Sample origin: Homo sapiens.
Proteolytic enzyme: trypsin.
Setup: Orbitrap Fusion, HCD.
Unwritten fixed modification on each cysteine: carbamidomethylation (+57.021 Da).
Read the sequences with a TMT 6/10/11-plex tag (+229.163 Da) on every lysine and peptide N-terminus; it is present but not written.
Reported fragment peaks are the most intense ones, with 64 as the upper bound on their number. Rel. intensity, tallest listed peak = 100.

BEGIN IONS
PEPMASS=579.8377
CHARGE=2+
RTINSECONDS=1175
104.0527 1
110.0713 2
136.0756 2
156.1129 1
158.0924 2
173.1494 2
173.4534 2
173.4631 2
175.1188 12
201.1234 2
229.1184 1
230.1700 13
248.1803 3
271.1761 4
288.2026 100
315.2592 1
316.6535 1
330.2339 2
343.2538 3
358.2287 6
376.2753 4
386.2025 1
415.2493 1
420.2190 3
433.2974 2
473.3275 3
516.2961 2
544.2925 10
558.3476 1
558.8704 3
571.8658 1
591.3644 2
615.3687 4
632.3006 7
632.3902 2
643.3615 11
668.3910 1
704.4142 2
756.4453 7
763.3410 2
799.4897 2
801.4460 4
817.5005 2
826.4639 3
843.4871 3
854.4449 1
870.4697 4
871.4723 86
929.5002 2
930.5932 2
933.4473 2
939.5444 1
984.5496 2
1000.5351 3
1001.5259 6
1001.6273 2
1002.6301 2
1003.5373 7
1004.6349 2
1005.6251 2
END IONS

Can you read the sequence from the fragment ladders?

Since the precursor at m/z 579.8377 has charge 2+, its neutral mass is 1157.661 Da.

Start at 19.018 (water plus a proton) and follow the y series from the C-terminus:
y1 175.1188: +156.1010 = R
y2 288.2026: +113.0838 = L/I
y 801.4460: +513.2434 = a gap (residues unknown)
From the end of the y ladder to the whole peptide (MH+): 357.22 = Q with the terminal +229.16

In the b series, reading runs from the N-terminus and begins at a proton (1.007):
b1 358.2287: +357.2214 = Q with the terminal +229.16
b2 415.2493: +57.0206 = G
b3 544.2925: +129.0432 = E
b4 643.3615: +99.0690 = V
b5 756.4453: +113.0838 = L/I
b6 871.4723: +115.0270 = D
b7 984.5496: +113.0773 = L/I
(MH+ - H2O) less the final b ion: 156.11 = R

It matches QGEVIDIR, which is 1157.661 Da by calculation. These steps cannot tell L from I.

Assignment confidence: 99%
Ion assignments: 158.0924 y1-17, 175.1188 y1, 201.1234 int. EV-28, 229.1184 int. EV, 230.1700 whole tag, 271.1761 y2-17, 288.2026 y2, 330.2339 a1, 358.2287 b1, 386.2025 y3-17, 415.2493 b2, 516.2961 a3, 544.2925 b3, 615.3687 a4, 643.3615 b4, 756.4453 b5, 801.4460 y7, 854.4449 b6-17, 871.4723 b6, 984.5496 b7